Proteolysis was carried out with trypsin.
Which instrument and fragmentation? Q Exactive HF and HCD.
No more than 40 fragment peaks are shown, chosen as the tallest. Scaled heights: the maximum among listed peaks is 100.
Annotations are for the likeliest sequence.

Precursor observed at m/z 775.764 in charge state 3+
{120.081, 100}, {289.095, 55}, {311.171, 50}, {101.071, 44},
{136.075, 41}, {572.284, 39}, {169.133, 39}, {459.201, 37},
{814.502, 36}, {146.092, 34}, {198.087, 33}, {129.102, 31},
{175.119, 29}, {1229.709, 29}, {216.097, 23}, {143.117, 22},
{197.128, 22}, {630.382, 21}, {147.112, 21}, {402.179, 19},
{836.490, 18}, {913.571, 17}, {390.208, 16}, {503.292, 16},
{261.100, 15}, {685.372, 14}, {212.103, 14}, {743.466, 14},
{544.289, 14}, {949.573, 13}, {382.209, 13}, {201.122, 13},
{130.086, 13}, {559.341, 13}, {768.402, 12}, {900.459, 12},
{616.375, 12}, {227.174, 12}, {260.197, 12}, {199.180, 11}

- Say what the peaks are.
  y1 +K (147.112); y2 +L (260.197); y5 +AEV (559.341); y6 +A (630.382); y7 +I (743.466); y8 +A (814.502); y9 +V (913.571); y12 +NTT (1229.709); b2 +[+57.0215]-AC[+57.0215] (289.095); b3 +I (402.179); b4 +G (459.201); b5 +I (572.284); b6 +I (685.372); b8 +TN (900.459); y1-H2O (129.102); y1-NH3 (130.086); b7-H2O (768.402); a1 (101.071); a2 (261.100); a5 (544.289); int(PV-CO) (169.133); int(PV) (197.128); int(TN-H2O) (198.087); int(II-CO) (199.180); int(TV) (201.122); int(NP) (212.103); int(TN) (216.097); int(II) (227.174); int(NPV) (311.171)

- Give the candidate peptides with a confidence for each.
  [+57.0215]-AC[+57.0215]IGIITNPVNTTVAIAAEVLK, strong, 90%

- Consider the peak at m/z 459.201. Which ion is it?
  Peak at m/z 459.201, assigned b4: the first 4 residues (ACIG), charge 1+.

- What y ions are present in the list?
  y1, y2, y5, y6, y7, y8, y9 and y12.

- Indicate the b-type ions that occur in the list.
  b2, b3, b4, b5, b6 and b8.

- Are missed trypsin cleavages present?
  No missed sites.